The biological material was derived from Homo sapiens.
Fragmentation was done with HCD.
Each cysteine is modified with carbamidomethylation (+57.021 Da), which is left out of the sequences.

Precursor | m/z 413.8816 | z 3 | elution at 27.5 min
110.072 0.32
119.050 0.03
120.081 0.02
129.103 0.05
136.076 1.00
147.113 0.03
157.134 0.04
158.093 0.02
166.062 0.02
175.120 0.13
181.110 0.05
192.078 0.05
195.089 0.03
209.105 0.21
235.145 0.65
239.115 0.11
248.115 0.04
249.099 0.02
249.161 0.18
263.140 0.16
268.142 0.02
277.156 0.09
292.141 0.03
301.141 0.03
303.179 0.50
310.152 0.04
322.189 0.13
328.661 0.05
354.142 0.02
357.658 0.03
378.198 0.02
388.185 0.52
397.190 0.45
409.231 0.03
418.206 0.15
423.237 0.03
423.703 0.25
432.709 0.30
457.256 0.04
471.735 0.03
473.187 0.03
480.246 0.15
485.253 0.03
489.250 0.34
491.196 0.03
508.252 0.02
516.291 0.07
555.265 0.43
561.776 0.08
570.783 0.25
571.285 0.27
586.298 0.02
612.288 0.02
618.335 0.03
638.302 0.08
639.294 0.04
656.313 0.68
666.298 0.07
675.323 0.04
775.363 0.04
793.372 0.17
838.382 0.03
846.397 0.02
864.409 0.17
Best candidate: VYLAHTHDGAR - 99%
Elemental formula: C54H82N18O16
Calculated monoisotopic mass: 1238.6156 Da
Precursor error: +5.9 ppm
Bond coverage: 9 of 10
Source protein: Pumilio homolog 3 (PUM3, Q15397)
Taxon: Homo sapiens
Neutral mass: 1238.623 Da
Stretches of unproven order: G9-A10
Peak labels: imm H at 110.072, imm Y at 136.076, y1-17 at 158.093, y1 at 175.120, AH-28 internal at 181.110, AH internal at 209.105, a2 at 235.145, HT internal at 239.115, YL-28 internal at 249.161, b2 at 263.140, YL internal at 277.156, AHT-18 internal at 292.141, y3 at 303.179, AHT internal at 310.152, LAH internal at 322.189, y6(2+) at 328.661, THD internal at 354.142, y7-18(2+) at 388.185, y7(2+) at 397.190, y4 at 418.206, LAHT internal at 423.237, y8-18(2+) at 423.703, y8(2+) at 432.709, y9-18(2+) at 480.246, YLAH internal at 485.253, y9(2+) at 489.250, y5 at 555.265, y10-18(2+) at 561.776, y10(2+) at 570.783, y10(2+) M+1 at 571.285, y6-18 at 638.302, y6 at 656.313, y7-18 at 775.363, y7 at 793.372, y8-18 at 846.397, y8 at 864.409